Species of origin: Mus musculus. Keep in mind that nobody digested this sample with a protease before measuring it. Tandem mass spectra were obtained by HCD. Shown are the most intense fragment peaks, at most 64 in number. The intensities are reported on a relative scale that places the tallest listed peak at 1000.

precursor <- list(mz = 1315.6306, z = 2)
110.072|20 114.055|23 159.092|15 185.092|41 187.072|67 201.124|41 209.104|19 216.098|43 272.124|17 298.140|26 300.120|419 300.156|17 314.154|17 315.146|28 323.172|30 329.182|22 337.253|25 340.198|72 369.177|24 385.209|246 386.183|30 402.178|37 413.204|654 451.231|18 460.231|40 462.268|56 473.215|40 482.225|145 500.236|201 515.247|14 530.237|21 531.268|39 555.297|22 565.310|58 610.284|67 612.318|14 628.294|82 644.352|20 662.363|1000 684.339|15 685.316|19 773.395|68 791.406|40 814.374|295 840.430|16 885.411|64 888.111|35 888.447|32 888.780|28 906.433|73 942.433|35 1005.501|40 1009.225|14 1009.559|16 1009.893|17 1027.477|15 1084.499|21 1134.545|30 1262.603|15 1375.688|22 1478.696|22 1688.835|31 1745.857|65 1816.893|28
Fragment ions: 110.072: imm(H), 114.055: b1, 159.092: imm(W), 185.092: b2, 187.072: internal AD, 201.124: internal IS, 209.104: internal HA, 216.098: internal SQ, 272.124: a3, 300.120: b3, 300.156: internal ADI, 314.154: internal PLC, 315.146: internal QW, 323.172: internal PPQ, 329.182: internal ISQ, 340.198: y3, 385.209: a4, 386.183: internal QWA, 402.178: internal SQW, 413.204: b4, 451.231: y4-17, 460.231: internal PPQH, 473.215: internal SQWA, 482.225: b5-18, 500.236: b5, 531.268: internal PPQHA, 555.297: internal PLCLQ, 565.310: y5, 610.284: b6-18, 628.294: b6, 662.363: y6, 684.339: internal PLCLQE, 773.395: y7-18, 791.406: y7, 814.374: b7, 885.411: b8, 906.433: y8, 942.433: b9, 1005.501: y9, 1134.545: y10, 1262.603: y11, 1375.688: y12, 1478.696: y13, 1688.835: y15, 1745.857: y16, 1816.893: y17
Peptide call: [+42.0106]-AADISQWAGPLCLQEVDEPPQHAL
Confidence: high
Could also be: n/a
Elemental formula: C116H176N30O38S; Mass error: -0.6 ppm; Bonds covered: 19 of 23; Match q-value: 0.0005; Source protein: Phosphatidylethanolamine-binding protein 1 (Pebp1, P70296); Protein positions: 2-25; Protein's organism: Mus musculus; Observed mass: 2629.247 Da